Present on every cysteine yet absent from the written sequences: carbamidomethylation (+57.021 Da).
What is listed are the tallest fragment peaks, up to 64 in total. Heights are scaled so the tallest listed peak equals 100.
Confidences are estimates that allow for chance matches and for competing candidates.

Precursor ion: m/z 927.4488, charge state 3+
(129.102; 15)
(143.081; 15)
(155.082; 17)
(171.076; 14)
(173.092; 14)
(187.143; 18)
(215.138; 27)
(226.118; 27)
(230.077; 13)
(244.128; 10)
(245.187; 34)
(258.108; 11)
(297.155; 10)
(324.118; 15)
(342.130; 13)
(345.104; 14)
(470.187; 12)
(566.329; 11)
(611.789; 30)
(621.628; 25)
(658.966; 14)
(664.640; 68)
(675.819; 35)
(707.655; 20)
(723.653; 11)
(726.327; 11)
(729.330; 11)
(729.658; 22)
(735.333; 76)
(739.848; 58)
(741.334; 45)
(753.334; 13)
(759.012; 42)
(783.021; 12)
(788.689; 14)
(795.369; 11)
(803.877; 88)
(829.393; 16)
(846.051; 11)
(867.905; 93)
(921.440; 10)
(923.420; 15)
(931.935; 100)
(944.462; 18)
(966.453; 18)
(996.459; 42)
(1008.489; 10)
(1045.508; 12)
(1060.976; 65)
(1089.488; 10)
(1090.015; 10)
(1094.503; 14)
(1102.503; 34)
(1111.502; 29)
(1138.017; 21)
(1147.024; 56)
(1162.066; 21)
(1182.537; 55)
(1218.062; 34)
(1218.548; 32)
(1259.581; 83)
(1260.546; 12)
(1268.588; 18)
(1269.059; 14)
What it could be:
  RAACEQLHQQQQQQQEETAAATLL - 99%
Mods: only the fixed ones
Formula: C113H186N38O42S
Calculated monoisotopic mass: 2779.3308 Da
Intensity explained: 62%
Backbone bonds with an ion: 15 of 23
Peptide ends: one end was not made by the enzyme
Residues the ladder does not order: R1-L7
Annotated peaks: 143.081 -> int. AA, 155.082 -> int. TA-H2O, 173.092 -> int. TA, 187.143 -> int. TL-CO, 215.138 -> int. TL, 226.118 -> int. TAA-H2O, 244.128 -> int. TAA, 245.187 -> y2, 258.108 -> int. EQ, 611.789 -> b10 2+, 675.819 -> b11 2+, 739.848 -> b12 2+, 795.369 -> b13-NH3 2+, 803.877 -> b13 2+, 829.393 -> b7, 867.905 -> b14 2+, 921.440 -> prec-H2O 3+, 923.420 -> b15-NH3 2+, 931.935 -> b15 2+, 966.453 -> b8, 996.459 -> b16 2+, 1060.976 -> b17 2+, 1102.503 -> b18-H2O 2+, 1111.502 -> b18 2+, 1138.017 -> b19-H2O 2+, 1147.024 -> b19 2+, 1182.537 -> b20 2+, 1218.062 -> b21 2+, 1259.581 -> b22-H2O 2+, 1268.588 -> b22 2+

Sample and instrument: Sample: Homo sapiens. Sample details: material: brain; extract: sarkosyl-insoluble fraction; method: label-free LC-MS/MS, Q Exactive Plus. The proteins were cleaved with trypsin. Fragmentation by HCD.